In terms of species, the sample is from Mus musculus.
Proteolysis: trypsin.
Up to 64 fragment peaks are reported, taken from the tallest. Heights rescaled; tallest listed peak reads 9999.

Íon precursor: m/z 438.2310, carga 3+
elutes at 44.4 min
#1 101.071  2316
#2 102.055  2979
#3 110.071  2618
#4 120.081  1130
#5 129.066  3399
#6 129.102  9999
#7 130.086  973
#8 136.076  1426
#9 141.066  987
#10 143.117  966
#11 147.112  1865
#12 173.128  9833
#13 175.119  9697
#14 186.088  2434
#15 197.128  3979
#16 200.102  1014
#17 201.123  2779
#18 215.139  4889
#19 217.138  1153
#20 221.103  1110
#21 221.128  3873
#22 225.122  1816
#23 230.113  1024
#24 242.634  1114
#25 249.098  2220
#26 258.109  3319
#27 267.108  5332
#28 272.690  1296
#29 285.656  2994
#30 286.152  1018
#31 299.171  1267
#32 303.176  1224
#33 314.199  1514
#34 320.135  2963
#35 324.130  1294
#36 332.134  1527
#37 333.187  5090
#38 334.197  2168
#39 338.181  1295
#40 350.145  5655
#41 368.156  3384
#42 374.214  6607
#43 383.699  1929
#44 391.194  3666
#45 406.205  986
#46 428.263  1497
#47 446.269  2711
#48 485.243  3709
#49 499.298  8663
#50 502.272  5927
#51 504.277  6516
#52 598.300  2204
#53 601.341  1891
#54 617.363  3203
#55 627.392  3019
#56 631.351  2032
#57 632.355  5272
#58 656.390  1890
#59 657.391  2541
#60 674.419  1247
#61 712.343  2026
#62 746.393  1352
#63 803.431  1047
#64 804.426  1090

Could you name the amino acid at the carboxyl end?
Arginine [R].

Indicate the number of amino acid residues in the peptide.
Number of residues: 11.

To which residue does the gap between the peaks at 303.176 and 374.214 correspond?
The residue mass of alanine (A) is 71.037, which matches the gap of 71.038.

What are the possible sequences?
{"SLHM(+15.99)INVQAQR": 0.99}

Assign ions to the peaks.
- a2, 173.128
- y1, 175.119
- y3, 374.214
- y4, 502.272
- y4-NH3, 485.243
- b2, 201.123
- imm H, 110.071
- imm Q, 101.071
- b5, 598.300
- b6, 712.343
- y5, 601.341
- b3, 338.181
- VQA internal, 299.171
- y2, 303.176
- y2-NH3, 286.152
- b7^2, 406.205